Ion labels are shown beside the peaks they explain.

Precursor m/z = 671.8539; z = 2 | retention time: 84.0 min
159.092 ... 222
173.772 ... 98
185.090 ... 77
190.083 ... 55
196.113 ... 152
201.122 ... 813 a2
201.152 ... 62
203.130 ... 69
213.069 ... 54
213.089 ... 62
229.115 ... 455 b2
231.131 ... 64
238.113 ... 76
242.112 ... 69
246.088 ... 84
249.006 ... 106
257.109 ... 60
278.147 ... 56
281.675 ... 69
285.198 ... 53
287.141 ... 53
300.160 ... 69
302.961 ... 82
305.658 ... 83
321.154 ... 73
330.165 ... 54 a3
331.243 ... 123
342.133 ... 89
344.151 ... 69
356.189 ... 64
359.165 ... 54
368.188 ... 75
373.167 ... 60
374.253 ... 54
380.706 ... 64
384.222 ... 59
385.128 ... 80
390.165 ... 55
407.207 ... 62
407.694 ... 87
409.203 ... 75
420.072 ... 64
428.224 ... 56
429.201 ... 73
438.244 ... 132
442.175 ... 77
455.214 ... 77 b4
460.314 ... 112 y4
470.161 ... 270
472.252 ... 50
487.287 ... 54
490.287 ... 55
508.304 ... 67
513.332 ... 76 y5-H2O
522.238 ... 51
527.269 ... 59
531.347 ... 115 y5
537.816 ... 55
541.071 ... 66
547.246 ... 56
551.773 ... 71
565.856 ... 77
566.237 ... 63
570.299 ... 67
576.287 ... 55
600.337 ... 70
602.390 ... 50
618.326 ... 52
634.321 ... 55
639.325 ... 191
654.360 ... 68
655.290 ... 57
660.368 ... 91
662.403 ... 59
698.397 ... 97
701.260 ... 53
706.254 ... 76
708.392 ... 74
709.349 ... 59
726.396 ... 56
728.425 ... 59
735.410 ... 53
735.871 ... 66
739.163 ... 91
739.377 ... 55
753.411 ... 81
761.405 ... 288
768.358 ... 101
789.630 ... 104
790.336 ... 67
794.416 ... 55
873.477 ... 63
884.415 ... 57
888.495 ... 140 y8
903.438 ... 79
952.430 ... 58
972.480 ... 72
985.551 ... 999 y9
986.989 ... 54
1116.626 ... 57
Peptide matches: {"DIEPDIEALLSK": 0.40}

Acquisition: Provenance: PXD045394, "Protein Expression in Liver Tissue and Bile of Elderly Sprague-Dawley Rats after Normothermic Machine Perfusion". Material from Rattus norvegicus was analysed. Sample details: strain: Sprague-Dawley; material: liver tissue. Proteolysis: trypsin. Mass spectrometer used: impact II.